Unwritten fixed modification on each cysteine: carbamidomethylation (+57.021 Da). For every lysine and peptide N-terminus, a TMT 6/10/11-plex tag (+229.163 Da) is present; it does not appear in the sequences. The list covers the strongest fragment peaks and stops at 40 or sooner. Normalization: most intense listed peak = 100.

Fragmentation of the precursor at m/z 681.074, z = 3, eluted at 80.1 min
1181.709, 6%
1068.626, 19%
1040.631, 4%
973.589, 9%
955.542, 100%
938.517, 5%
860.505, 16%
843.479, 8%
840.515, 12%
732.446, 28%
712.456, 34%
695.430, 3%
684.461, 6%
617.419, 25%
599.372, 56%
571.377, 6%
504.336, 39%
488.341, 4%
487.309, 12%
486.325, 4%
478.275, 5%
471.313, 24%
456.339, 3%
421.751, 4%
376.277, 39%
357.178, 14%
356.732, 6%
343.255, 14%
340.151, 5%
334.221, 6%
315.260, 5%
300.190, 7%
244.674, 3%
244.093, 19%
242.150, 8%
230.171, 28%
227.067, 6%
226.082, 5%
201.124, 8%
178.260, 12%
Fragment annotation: y1 376.277 | y2 504.336 | y3 617.419 | y4 732.446 | y5 860.505 | y6 973.589 | b1 343.255 | b2 471.313 | b3 599.372 | b4 712.456 | b5 840.515 | b6 955.542 | b7 1068.626 | b8 1181.709 | y2-18 486.325 | y2-17 487.309 | y5-17 843.479 | y5-18^2+ 421.751 | b4-17 695.430 | b6-17 938.517 | a1 315.260 | a3 571.377 | a4 684.461 | a7 1040.631 | QL internal 242.150 | QD internal 244.093 | LQD internal 357.178 | whole tag 230.171
Peptide candidates:
#1 IQQLQDILQDLQK, 0.99
Modified residues: only the fixed ones; Share of listed intensity explained: 89%; Bonds covered: 12 of 12; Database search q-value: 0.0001

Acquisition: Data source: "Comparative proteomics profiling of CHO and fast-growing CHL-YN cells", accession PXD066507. Sample species: Cricetulus griseus. Experimental condition: tmt channels: CHO-K1-IgG cells, CHL-YN-IgG cells, lung tissue (triplicates); fraction: 24. Enzymatic digestion was performed using trypsin. MS/MS on Orbitrap Fusion Lumos, fragmentation by HCD.